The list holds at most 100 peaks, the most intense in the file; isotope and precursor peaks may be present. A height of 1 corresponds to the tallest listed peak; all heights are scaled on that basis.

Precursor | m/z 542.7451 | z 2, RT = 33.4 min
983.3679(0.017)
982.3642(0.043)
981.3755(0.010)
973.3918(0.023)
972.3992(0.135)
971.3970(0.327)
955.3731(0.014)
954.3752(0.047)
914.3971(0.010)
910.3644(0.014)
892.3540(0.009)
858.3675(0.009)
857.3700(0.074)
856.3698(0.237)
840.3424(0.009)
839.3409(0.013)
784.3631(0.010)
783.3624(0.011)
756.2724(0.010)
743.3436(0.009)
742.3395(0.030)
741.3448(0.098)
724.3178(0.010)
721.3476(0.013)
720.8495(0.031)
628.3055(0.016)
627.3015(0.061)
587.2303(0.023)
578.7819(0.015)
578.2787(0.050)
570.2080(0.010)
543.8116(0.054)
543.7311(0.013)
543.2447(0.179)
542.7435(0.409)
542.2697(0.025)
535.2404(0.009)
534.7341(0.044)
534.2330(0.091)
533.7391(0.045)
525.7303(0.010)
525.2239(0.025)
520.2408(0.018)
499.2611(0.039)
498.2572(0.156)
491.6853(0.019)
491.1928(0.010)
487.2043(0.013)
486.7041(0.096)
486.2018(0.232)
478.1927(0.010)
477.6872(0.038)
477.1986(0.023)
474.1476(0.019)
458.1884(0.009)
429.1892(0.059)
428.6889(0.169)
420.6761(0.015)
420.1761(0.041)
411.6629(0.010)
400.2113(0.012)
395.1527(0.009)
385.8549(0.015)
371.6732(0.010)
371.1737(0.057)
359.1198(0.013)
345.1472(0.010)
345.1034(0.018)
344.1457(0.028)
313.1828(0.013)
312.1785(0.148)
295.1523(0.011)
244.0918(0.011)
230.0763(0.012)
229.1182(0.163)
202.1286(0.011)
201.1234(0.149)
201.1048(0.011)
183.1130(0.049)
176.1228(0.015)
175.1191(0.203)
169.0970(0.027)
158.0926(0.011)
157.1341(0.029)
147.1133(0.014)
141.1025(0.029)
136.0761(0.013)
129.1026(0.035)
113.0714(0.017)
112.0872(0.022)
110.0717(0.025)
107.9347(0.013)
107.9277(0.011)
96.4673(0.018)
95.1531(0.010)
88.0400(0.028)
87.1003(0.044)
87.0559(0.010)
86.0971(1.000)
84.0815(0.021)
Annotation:
ion	m/z
y1 +R	175.1191
y2 +H	312.1785
y3 +W	498.2572
y4 +E	627.3015
y5 +N	741.3448
y5^2	371.1737
y6 +D	856.3698
y6^2	428.6889
y7 +D	971.3970
y7^2	486.2018
b2 +ID	229.1182
b3 +D	344.1457
b4 +N	458.1884
b5 +E	587.2303
b7 +WH	910.3644
y1-17	158.0926
y2-17	295.1523
y5-17	724.3178
y6-17	839.3409
y6-17^2	420.1761
y7-17	954.3752
y7-18^2	477.1986
y7-17^2	477.6872
b5-17	570.2080
b7-18	892.3540
a2	201.1234
parent-18^2	533.7391
parent-17^2	534.2330
parent^2	542.7435
int. DN	230.0763
int. NE	244.0918
int. DDN	345.1034
int. DNE	359.1198
int. DDNE	474.1476
immonium L/I	86.0971
immonium N	87.0559
immonium D	88.0400
immonium H	110.0717
immonium R-17	112.0872
immonium L/I M+1	87.1003
y1 M+1	176.1228
a2 M+1	202.1286
y2 M+1	313.1828
b3 M+1	345.1472
y5^2 M+1	371.6732
y6-17^2 M+1	420.6761
y6^2 M+1	429.1892
y7-17^2 M+1	478.1927
y7^2 M+1	486.7041
y7^2 M+2	487.2043
y3 M+1	499.2611
parent-17^2 M+1	534.7341
parent-17^2 M+2	535.2404
parent^2 M+1	543.2447
y4 M+1	628.3055
y6-17 M+1	840.3424
y6 M+1	857.3700
y6 M+2	858.3675
y7-17 M+1	955.3731
y7 M+1	972.3992
Interpretation: IDDNEWHR 99%
Formula: C46H65N15O16
Monoisotopic mass: 1083.4734 Da
Error: +2.1 ppm
Cleavages seen: 7 of 7
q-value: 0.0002
From protein: Uncharacterized protein (WBGene00104946, A0A8R1YFW3)
Organism: Pristionchus pacificus
Stretches of unproven order: none

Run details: Species listed for the study: Caenorhabditis briggsae and Pristionchus pacificus. Gravid adult lysate immunoprecipitation; short SDS-PAGE run, in-gel trypsin digestion, StageTip desalting; nano-LC C18 94 min gradient on Q Exactive Plus, top 10 data-dependent acquisition, label-free quantification with MaxQuant. Sample conditions: material: whole animals (gravid adults); genotype: wild type; treatment: IgG control (rabbit IgG); time: adult; extract: immunoprecipitation. The sample was digested using trypsin. The mass spectrometer used was Q Exactive Plus, with HCD as the fragmentation method.